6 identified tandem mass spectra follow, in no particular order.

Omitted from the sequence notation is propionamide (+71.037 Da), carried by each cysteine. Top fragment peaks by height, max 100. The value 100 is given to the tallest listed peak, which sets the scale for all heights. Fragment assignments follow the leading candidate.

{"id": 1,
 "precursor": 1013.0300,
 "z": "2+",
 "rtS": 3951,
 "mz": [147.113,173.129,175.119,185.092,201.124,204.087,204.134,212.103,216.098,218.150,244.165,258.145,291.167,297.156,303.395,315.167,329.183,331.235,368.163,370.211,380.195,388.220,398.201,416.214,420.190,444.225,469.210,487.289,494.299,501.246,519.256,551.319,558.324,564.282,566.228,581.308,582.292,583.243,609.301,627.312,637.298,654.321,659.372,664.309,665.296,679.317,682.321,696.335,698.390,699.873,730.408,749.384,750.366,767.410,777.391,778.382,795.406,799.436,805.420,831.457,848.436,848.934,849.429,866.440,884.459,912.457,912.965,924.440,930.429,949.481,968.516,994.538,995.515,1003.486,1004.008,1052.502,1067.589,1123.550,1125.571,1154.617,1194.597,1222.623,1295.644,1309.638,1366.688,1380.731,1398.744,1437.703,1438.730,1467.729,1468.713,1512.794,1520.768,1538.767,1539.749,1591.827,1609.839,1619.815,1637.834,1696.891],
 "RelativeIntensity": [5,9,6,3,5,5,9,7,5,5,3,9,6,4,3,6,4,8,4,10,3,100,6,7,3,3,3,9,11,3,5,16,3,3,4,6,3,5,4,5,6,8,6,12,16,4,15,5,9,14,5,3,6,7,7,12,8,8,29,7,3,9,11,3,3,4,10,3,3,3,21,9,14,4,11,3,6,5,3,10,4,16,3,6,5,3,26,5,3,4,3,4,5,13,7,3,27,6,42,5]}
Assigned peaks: 147.113 -> y1 +K, 204.134 -> y2 +G, 291.167 -> y3 +S, 388.220 -> y4 +P, 487.289 -> y5 +V, 558.324 -> y6 +A, 659.372 -> y7 +T, 730.408 -> y8 +A, 831.457 -> y9 +T, 968.516 -> y10 +H, 1067.589 -> y11 +V, 1154.617 -> y12 +S, 1398.744 -> y14 +PF, 699.873 -> y14^2, 1512.794 -> y15 +N, 1609.839 -> y16 +P, 805.420 -> y16^2, 1696.891 -> y17 +S, 848.934 -> y17^2, 884.459 -> y18^2 +A, 912.965 -> y19^2 +G, 201.124 -> b2 +SI, 258.145 -> b3 +G, 329.183 -> b4 +A, 416.214 -> b5 +S, 627.312 -> b7 +PN, 1194.597 -> b12, 1295.644 -> b13 +T, 1366.688 -> b14 +A, 1467.729 -> b15 +T, 1538.767 -> b16 +A, 1637.834 -> b17 +V, 370.211 -> y4-H2O, 1380.731 -> y14-H2O, 1591.827 -> y16-H2O, 398.201 -> b5-H2O, 609.301 -> b7-H2O, 1520.768 -> b16-H2O, 1619.815 -> b17-H2O, 173.129 -> a2, 1004.008 -> prec-H2O^2, 185.092 -> internal SP, 212.103 -> internal PN, 216.098 -> internal GAS, 849.429 -> y17^2+i
Peptide candidates:
* SIGASPNPFSVHTATAVPSGK [99%]
Molecular formula: C89H141N25O29 | Intensity explained: 60% | Precursor neutral mass: 2024.045 Da | Order not shown by the fragments: S1-I2, P8-F9

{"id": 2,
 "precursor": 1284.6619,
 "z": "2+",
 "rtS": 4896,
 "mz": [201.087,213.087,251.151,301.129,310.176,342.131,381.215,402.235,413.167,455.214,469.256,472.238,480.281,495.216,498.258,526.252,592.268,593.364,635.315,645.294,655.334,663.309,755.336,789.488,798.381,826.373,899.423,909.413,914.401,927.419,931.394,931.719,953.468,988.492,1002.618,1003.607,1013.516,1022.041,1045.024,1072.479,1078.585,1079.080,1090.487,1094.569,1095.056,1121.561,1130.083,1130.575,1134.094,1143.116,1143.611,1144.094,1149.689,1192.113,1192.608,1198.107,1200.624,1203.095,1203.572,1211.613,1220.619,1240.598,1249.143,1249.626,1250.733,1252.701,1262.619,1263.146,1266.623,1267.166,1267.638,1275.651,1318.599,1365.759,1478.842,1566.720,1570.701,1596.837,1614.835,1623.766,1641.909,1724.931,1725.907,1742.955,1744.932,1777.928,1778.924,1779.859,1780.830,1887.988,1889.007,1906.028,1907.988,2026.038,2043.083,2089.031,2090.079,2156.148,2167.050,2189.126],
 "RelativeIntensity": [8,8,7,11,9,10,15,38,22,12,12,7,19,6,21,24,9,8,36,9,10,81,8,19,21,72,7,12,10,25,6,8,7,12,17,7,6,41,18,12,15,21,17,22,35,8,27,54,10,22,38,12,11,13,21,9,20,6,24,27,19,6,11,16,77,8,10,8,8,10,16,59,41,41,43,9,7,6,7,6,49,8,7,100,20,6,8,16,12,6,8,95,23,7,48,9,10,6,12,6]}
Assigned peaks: 310.176 -> y2 +YK, 381.215 -> y3 +A, 480.281 -> y4 +V, 593.364 -> y5 +I, 789.488 -> y7 +PV, 1002.618 -> y9 +GR, 1149.689 -> y10 +F, 1250.733 -> y11 +T, 1365.759 -> y12 +D, 1478.842 -> y13 +L, 1641.909 -> y14 +Y, 1742.955 -> y15 +T, 1906.028 -> y16 +Y, 2043.083 -> y17 +H, 1022.041 -> y17^2, 2156.148 -> y18 +L, 1078.585 -> y18^2, 1143.116 -> y19^2 +E, 1200.624 -> y20^2 +D, 1249.143 -> y21^2 +P, 413.167 -> b4, 526.252 -> b5 +L, 663.309 -> b6 +H, 826.373 -> b7 +Y, 927.419 -> b8 +T, 1090.487 -> b9 +Y, 1203.572 -> b10 +L, 1318.599 -> b11 +D, 1566.720 -> b13 +TF, 1779.859 -> b15 +GR, 988.492 -> b17^2 +PV, 2089.031 -> b18 +I, 1045.024 -> b18^2, 1094.569 -> b19^2 +V, 1130.083 -> b20^2 +A, 1211.613 -> b21^2 +Y, 1724.931 -> y15-H2O, 1725.907 -> y15-NH3, 1887.988 -> y16-H2O, 1889.007 -> y16-NH3, 2026.038 -> y17-NH3, 1013.516 -> y17-NH3^2, 1134.094 -> y19-H2O^2, 1192.113 -> y20-NH3^2, 645.294 -> b6-H2O, 909.413 -> b8-H2O, 1072.479 -> b9-H2O, 1121.561 -> b20-NH3^2, 1203.095 -> b21-NH3^2, 498.258 -> a5, 635.315 -> a6, 798.381 -> a7, 1275.651 -> prec-H2O^2, 213.087 -> internal PD, 251.151 -> internal LH, 301.129 -> internal HY, 342.131 -> internal PDE, 455.214 -> internal PDEL, 755.336 -> internal PDELHY, 1079.080 -> y18^2+i, 1130.575 -> b20^2+i, 1143.611 -> y19^2+i, 1192.608 -> y20-NH3^2+i
Peptide candidates:
* APDELHYTYLDTFGRPVIVAYK [99%]
Molecular formula: C121H178N28O34 | Intensity explained: 79% | Precursor neutral mass: 2567.309 Da | Order not shown by the fragments: G14-R15, P16-V17

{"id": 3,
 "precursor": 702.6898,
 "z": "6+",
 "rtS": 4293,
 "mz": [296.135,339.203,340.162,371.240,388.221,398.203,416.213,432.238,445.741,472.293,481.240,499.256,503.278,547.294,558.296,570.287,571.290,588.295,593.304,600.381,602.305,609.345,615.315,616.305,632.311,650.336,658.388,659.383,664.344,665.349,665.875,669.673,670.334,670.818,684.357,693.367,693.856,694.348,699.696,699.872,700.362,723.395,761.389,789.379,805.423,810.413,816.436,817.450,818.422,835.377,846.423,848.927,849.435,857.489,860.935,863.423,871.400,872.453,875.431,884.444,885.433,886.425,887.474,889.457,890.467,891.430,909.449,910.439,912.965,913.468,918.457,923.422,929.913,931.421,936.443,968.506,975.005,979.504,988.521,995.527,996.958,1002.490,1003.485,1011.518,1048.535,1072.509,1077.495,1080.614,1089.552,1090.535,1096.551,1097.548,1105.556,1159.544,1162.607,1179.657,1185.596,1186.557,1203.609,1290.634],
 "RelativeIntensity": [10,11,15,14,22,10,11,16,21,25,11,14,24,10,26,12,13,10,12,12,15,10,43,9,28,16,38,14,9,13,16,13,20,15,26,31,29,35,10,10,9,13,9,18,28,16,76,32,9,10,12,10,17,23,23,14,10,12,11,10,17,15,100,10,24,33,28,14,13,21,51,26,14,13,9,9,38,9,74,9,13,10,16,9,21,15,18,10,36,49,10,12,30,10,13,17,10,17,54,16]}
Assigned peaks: 472.293 -> y4, 600.381 -> y5 +K, 1080.614 -> y9, 609.345 -> y10^2 +H, 665.875 -> y11^2 +L, 723.395 -> y12^2 +D, 810.413 -> y13^2 +C, 860.935 -> y14^2 +T, 918.457 -> y15^2 +D, 975.005 -> y16^2 +L, 650.336 -> y16^3, 1048.535 -> y17^2 +F, 1105.556 -> y18^2 +N, 885.433 -> y22^3, 890.467 -> b8, 445.741 -> b8^2, 558.296 -> b10^2 +PQ, 615.315 -> b11^2 +N, 909.449 -> y15-H2O^2, 1096.551 -> y18-H2O^2, 1203.609 -> y20-H2O^2, 872.453 -> b8-H2O, 936.443 -> b17-NH3^2, 699.696 -> prec-H2O^6, 340.162 -> internal PQN, 481.240 -> internal LHTE
Peptide candidates:
* HKPELSPTPQNVQTDDTLNFLDTCDLHTEHIKPSLR [90%]
Molecular formula: C182H288N52O61S | Intensity explained: 28% | Precursor neutral mass: 4210.095 Da | Order not shown by the fragments: H1-T8, P9-Q10, V12-T14, D15-L18, T28-I31, P33-R36

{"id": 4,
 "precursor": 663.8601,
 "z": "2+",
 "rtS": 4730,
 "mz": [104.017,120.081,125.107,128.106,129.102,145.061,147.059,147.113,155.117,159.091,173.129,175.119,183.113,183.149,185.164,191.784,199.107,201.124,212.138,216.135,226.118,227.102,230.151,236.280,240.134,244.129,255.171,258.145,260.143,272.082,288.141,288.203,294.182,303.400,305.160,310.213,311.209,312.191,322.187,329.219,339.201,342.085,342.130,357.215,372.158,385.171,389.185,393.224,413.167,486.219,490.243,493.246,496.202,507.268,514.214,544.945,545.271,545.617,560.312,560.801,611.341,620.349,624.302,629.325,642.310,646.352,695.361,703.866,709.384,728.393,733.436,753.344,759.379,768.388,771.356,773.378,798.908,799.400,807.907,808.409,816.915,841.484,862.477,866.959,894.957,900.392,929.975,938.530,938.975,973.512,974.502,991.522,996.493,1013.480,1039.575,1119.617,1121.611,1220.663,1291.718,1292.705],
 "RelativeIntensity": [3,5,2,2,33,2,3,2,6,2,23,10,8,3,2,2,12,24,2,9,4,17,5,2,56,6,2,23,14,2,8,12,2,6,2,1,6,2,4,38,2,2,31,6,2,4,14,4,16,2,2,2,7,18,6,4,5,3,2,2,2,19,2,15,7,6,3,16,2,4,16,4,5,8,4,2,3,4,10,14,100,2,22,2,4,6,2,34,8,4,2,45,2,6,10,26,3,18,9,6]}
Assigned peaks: 175.119 -> y1 +R, 288.203 -> y2 +L, 629.325 -> y5 +PED, 728.393 -> y6 +V, 841.484 -> y7 +L, 938.530 -> y8 +P, 1039.575 -> y9 +T, 288.141 -> b2 +CL, 389.185 -> b3 +T, 147.059 -> a1, 260.143 -> a2
Peptide candidates:
* CLTPLVPEDLR [90%]
Molecular formula: C58H99N15O18S | Intensity explained: 13% | Precursor neutral mass: 1325.706 Da | Order not shown by the fragments: C1-L2, P7-D9

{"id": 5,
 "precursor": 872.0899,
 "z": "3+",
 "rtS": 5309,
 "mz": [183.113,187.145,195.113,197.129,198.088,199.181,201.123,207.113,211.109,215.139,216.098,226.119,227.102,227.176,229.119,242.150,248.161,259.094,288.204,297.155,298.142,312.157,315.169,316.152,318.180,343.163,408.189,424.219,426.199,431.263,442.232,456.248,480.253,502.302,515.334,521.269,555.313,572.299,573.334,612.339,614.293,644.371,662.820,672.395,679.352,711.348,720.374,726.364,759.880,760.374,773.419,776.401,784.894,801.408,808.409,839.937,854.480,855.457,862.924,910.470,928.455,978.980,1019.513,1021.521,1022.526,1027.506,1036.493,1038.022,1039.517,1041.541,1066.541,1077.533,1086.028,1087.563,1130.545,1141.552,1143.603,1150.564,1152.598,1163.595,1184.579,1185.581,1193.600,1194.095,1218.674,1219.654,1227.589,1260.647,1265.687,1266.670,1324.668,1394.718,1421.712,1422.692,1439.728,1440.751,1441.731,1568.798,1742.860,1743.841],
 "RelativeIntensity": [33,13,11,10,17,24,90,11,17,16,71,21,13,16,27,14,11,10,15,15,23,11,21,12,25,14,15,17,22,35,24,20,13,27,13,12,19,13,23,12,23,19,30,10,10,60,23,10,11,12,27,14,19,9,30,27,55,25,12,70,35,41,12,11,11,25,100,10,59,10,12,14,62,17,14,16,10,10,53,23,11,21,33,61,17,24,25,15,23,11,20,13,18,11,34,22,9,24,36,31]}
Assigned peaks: 288.204 -> y2 +LR, 515.334 -> y4 +QV, 644.371 -> y5 +E, 773.419 -> y6 +E, 910.470 -> y7 +H, 1039.517 -> y8 +E, 1152.598 -> y9 +L, 1265.687 -> y10 +L, 1439.728 -> y11 +C, 720.374 -> y11^2, 1568.798 -> y12 +E, 784.894 -> y12^2, 928.455 -> y14^2 +IC, 978.980 -> y15^2 +T, 1036.493 -> y16^2 +D, 1086.028 -> y17^2 +V, 229.119 -> b2 +EV, 316.152 -> b3 +S, 1021.521 -> y8-H2O, 1421.712 -> y11-H2O, 1422.692 -> y11-NH3, 862.924 -> y13-H2O^2, 1027.506 -> y16-H2O^2, 1077.533 -> y17-NH3^2, 1141.552 -> y18-NH3^2, 1184.579 -> y19-H2O^2, 211.109 -> b2-H2O, 298.142 -> b3-H2O, 426.199 -> b4-H2O, 201.123 -> a2, 297.155 -> internal VSQ-H2O, 315.169 -> internal VSQ, 343.163 -> internal QVD, 1022.526 -> y8-H2O+i
Peptide candidates:
* EVSQVDTICECLLEHEEQVLR [99%]
Molecular formula: C109H180N30O40S2 | Intensity explained: 42% | Precursor neutral mass: 2613.248 Da | Order not shown by the fragments: E1-V2, I8-C9, Q18-V19, L20-R21

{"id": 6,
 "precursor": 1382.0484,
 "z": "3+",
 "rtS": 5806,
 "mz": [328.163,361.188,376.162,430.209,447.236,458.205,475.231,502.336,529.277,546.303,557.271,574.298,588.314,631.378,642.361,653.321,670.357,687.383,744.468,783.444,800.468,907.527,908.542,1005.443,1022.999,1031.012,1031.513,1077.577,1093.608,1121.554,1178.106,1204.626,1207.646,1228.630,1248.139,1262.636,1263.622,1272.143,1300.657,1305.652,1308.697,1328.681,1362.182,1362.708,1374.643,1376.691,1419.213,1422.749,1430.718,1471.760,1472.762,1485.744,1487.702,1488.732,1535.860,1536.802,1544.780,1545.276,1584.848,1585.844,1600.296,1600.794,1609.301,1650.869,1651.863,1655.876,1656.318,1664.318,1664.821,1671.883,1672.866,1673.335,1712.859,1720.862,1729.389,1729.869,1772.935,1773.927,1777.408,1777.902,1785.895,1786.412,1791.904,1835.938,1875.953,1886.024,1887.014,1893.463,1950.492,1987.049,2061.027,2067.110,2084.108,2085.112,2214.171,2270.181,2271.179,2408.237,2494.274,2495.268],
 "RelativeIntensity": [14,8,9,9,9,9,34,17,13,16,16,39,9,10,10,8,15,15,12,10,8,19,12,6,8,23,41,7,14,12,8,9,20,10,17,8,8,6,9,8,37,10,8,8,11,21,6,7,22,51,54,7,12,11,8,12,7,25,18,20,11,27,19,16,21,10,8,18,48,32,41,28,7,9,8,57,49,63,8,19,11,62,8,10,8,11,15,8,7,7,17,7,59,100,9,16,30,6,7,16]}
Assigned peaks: 502.336 -> y4, 631.378 -> y5 +E, 744.468 -> y6 +L, 907.527 -> y7 +Y, 1093.608 -> y8 +W, 1207.646 -> y9 +N, 1308.697 -> y10 +T, 1471.760 -> y11 +Y, 1584.848 -> y12 +L, 1671.883 -> y13 +S, 1772.935 -> y14 +T, 1886.024 -> y15 +I, 1987.049 -> y16 +T, 2084.108 -> y17 +P, 2270.181 -> y19 +GE, 2494.274 -> y21 +SH, 1544.780 -> y26^2, 1729.389 -> y29^2 +LQQ, 1785.895 -> y30^2 +L, 361.188 -> b3 +VFN, 475.231 -> b4 +N, 574.298 -> b5 +V, 687.383 -> b6 +L, 800.468 -> b7 +L, 1422.749 -> b12, 1535.860 -> b13 +L, 1650.869 -> b14 +D, 2061.027 -> b18, 1031.012 -> b18^2, 2067.110 -> y17-NH3, 1485.744 -> y25-NH3^2, 1600.296 -> y27-NH3^2, 1664.318 -> y28-NH3^2, 1777.408 -> y30-NH3^2, 458.205 -> b4-NH3, 557.271 -> b5-NH3, 670.357 -> b6-NH3, 783.444 -> b7-NH3, 1720.862 -> b15-NH3, 1121.554 -> b20-NH3^2, 1178.106 -> b21-NH3^2, 1228.630 -> b22-NH3^2, 1272.143 -> b23-NH3^2, 1328.681 -> b24-NH3^2, 447.236 -> a4, 546.303 -> a5, 328.163 -> internal NNV, 376.162 -> internal FNN, 1031.513 -> b18^2+i, 1472.762 -> y11+i, 1585.844 -> y12+i, 1600.794 -> y27-NH3^2+i, 1651.863 -> b14+i, 1664.821 -> y28-NH3^2+i, 1773.927 -> y14+i, 1777.902 -> y30-NH3^2+i, 1887.014 -> y15+i, 2085.112 -> y17+i, 2271.179 -> y19+i, 2495.268 -> y21+i
Peptide candidates:
* VFNNVLLQQTQHLDSHGEPTITSLYTNWYLETLLR [99%]
Molecular formula: C188H287N49O57 | Intensity explained: 69% | Precursor neutral mass: 4143.123 Da | Order not shown by the fragments: V1-N3, T10-H12, S15-H16, G17-E18, T32-R35

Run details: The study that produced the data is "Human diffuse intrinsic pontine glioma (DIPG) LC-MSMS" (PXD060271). The analysed material came from Homo sapiens. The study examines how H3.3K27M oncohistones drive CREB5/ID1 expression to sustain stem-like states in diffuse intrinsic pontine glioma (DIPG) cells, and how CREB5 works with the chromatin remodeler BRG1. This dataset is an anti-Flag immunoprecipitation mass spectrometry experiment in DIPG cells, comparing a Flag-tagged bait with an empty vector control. The protease used was trypsin. Instrument: Q Exactive HF (fragmentation by HCD).